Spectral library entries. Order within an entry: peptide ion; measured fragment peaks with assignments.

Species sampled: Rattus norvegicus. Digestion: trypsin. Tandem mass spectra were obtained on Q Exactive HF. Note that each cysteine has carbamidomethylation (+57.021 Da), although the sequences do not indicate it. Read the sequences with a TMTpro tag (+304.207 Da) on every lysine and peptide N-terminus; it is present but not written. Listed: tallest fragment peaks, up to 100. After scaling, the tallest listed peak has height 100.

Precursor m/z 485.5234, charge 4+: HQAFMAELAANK
110.071	2	imm(H)
115.087	4	internal AA-CO
120.081	5	imm(F)
141.066	3	?
143.082	3	internal AA
169.061	1	?
175.090	1	internal MA-CO
185.129	1	internal LA
186.087	2	internal AN
194.648	5	?
201.087	4	internal AE
203.085	2	internal MA
230.154	2	?
230.170	3	?
230.664	3	?
233.180	1	?
244.661	1	?
251.121	1	internal FM-CO
253.667	3	?
279.116	2	internal FM
285.168	1	?
287.188	1	?
305.215	13	intact tag
314.171	2	internal AEL
320.687	3	?
332.127	4	internal MAE
350.153	3	internal AFM
388.288	11	?
394.221	4	?
414.278	1	a1
442.273	11	b1
450.317	2	?
451.320	29	y1
459.741	3	?
461.304	6	?
495.260	3	?
502.331	1	?
542.337	3	a2
548.337	12	y2-NH3
564.362	2	?
565.363	33	y2
570.332	25	b2
576.331	5	?
606.307	2	?
613.375	4	a3
619.373	6	y3-NH3
636.400	15	y3
641.369	69	b3
647.369	1	?
690.411	2	y4-NH3
707.437	4	y4
760.443	26	a4
771.410	2	b4-NH3
788.438	100	b4
891.483	14	a5
902.449	1	b5-NH3
919.478	60	b5
962.521	3	a6
973.488	1	b6-NH3
990.515	63	b6
1091.563	14	a7
1102.531	1	b7-NH3
1119.558	81	b7
1186.636	2	?
1232.642	7	b8
1453.844	2	?
Estimated probability: 99%

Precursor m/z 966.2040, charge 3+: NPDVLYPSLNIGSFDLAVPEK
120.081	2	imm(F)
136.076	6	imm(Y)
167.081	1	internal PS-H2O
185.092	2	internal PS
200.139	1	internal LN-CO
228.134	2	internal LN
230.170	2	?
233.180	1	?
263.103	1	internal FD
280.165	3	internal PSL-H2O
298.176	1	internal PSL
300.155	1	internal DLA
305.214	2	intact tag
350.135	1	internal SFD
384.224	2	?
388.288	1	?
407.156	2	internal GSFD
412.219	11	internal PSLN
419.257	12	b1
451.320	12	y1
497.308	2	?
502.230	1	?
520.240	2	?
525.303	6	internal PSLNI
565.296	1	?
573.267	1	?
575.283	2	?
580.363	4	y2
582.325	1	internal PSLNIG
591.277	1	?
631.337	13	b3
634.282	1	?
659.406	1	y3-H2O
669.356	1	?
676.413	4	?
677.415	100	y3
688.366	2	?
702.411	2	a4
730.405	26	b4
776.483	16	y4
815.495	3	a5
842.487	2	?
843.489	54	b5
847.520	7	y5
914.425	3	?
931.451	7	?
960.604	2	y6
978.558	7	a6
989.529	1	b6-NH3
1006.553	82	b6
1044.536	1	?
1075.632	2	y7
1094.514	2	?
1098.551	1	?
1103.604	1	b7
1115.572	2	?
1172.628	3	b8-H2O
1190.640	3	b8
1285.711	3	b9-H2O
1303.723	4	b9
1366.754	2	y10
1417.765	6	b10
1530.849	12	b11
1918.971	1	b15-H2O
Estimated probability: 99%

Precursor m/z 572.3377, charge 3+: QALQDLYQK
110.071	21	?
115.087	2	?
116.071	2	?
119.049	2	?
120.081	11	?
124.087	3	?
136.076	56	imm(Y)
143.082	2	?
155.082	2	?
157.134	2	?
159.092	9	?
171.076	3	?
173.129	5	?
175.119	6	?
181.061	2	?
181.097	4	?
186.087	2	?
194.648	2	?
199.071	2	?
199.108	3	?
201.123	5	?
216.098	4	internal QD-CO
226.082	4	?
227.066	6	?
227.103	2	?
230.170	12	?
232.177	3	?
233.180	5	?
242.150	3	internal LQ
244.093	17	internal QD
292.129	3	internal YQ
305.215	18	intact tag
310.139	2	?
323.225	11	?
340.151	4	?
348.257	3	?
357.177	7	internal LQD
376.252	6	?
388.288	10	?
418.299	4	?
433.273	28	b1
436.255	4	?
440.283	6	?
450.317	2	?
451.320	76	y1
452.284	6	?
466.265	2	?
473.304	3	?
476.316	5	a2
504.310	83	b2
508.342	3	?
535.324	4	?
543.288	5	?
546.358	5	?
561.369	11	y2-H2O
562.352	34	y2-NH3
564.404	6	?
565.367	8	?
579.380	40	y2
589.400	6	a3
603.348	3	?
606.361	6	?
617.395	62	b3
631.446	3	?
659.443	6	?
676.433	6	?
677.398	4	?
700.399	9	?
706.352	2	?
707.405	5	?
712.403	5	?
725.416	4	y3-NH3
732.419	2	?
742.442	37	y3
745.454	14	b4
771.437	2	?
777.388	3	?
833.469	7	?
843.454	4	b5-NH3
860.480	100	b5
945.570	3	a6
970.555	5	y5
973.564	17	b6
1003.483	3	?
1010.440	2	?
1038.433	3	?
1093.584	3	?
1111.665	5	?
1246.588	5	?
1262.740	3	?
1319.760	7	?
1375.721	2	?
1401.706	8	?
1406.817	2	?
1407.812	3	?
1432.844	3	?
1493.820	2	?
1555.914	5	?
1558.926	7	?
1561.936	5	?
Estimated probability: 99%